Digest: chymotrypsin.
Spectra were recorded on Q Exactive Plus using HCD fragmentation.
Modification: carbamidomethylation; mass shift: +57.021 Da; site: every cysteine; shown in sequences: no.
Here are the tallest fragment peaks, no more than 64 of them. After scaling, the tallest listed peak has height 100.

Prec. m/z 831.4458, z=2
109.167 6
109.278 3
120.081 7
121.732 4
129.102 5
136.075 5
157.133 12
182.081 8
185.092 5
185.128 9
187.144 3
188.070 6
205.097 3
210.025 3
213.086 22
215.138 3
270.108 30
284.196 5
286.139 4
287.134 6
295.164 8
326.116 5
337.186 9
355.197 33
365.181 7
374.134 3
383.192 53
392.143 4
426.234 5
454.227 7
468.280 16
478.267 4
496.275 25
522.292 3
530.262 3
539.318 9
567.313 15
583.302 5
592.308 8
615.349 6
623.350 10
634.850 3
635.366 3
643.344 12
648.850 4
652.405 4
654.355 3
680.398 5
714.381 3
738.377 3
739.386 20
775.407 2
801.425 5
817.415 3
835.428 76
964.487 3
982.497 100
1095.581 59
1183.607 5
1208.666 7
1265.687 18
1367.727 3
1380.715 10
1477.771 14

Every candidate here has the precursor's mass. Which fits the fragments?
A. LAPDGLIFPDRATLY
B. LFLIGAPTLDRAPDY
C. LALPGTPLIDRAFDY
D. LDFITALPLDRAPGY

Option A.

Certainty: 0.99
Ions assigned: 120.081: immonium F, 136.075: immonium Y, 157.133: a(2), 182.081: y(1), 185.092: int. PD-CO, 185.128: b(2), 187.144: int. TL-CO, 213.086: int. PD, 215.138: int. TL, 270.108: int. PDG, 284.196: int. GLI, 286.139: int. DGL, 295.164: y(2), 383.192: int. PDGL, 426.234: a(5), 454.227: b(5), 496.275: int. PDGLI, 539.318: a(6), 567.313: b(6), 623.350: y(5), 643.344: int. PDGLIF, 652.405: a(7), 654.355: int. PDRATL, 680.398: b(7), 738.377: y(6), 739.386: y(13)++, 817.415: y(7)-H2O, 835.428: y(7), 964.487: y(8)-H2O, 982.497: y(8), 1095.581: y(9), 1208.666: y(10), 1265.687: y(11), 1367.727: b(13), 1380.715: y(12), 1477.771: y(13)